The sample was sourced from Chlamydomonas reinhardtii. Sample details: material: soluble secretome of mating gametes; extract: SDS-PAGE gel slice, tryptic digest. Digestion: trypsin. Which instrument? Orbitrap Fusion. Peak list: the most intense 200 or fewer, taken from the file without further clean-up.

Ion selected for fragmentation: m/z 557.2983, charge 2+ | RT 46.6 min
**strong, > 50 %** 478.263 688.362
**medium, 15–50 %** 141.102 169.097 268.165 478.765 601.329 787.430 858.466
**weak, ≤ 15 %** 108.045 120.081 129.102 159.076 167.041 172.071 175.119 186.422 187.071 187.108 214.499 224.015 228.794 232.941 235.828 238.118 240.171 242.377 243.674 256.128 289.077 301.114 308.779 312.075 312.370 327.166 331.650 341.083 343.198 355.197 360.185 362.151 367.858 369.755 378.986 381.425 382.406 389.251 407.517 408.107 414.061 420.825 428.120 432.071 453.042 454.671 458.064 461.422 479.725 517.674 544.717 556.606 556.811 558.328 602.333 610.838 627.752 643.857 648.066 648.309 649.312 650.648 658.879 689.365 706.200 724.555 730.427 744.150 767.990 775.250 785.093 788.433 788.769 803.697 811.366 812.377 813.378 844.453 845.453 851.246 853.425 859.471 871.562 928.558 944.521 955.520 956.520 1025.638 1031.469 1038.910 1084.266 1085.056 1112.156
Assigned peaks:
* 175.119 = y1
* 389.251 = y3
* 601.329 = y5
* 688.362 = y6
* 787.430 = y7
* 858.466 = y8
* 955.520 = y9
* 478.263 = y9++
* 159.076 = b2
* 256.128 = b3
* 327.166 = b4
* 238.118 = b3-H2O
* 268.165 = internal-PAV
* 355.197 = internal-SPAV
* 478.765 = y9++ isotope
* 602.333 = y5 isotope
* 689.365 = y6 isotope
* 788.433 = y7 isotope
* 859.471 = y8 isotope
* 956.520 = y9 isotope
Possible identities:
  ASPAVSPDTLR | 0.99
Modified residues: none
Calculated mass: 1112.5826 Da
Precursor mass error: -0.5 ppm
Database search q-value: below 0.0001
Source protein: Uncharacterized protein (CHLRE_06g308450v5, A0A2K3DRH6)
Residues: 147-157
Precursor neutral mass: 1112.582 Da
Residues whose order the peaks leave open: A1-S2, P7-D8, T9-L10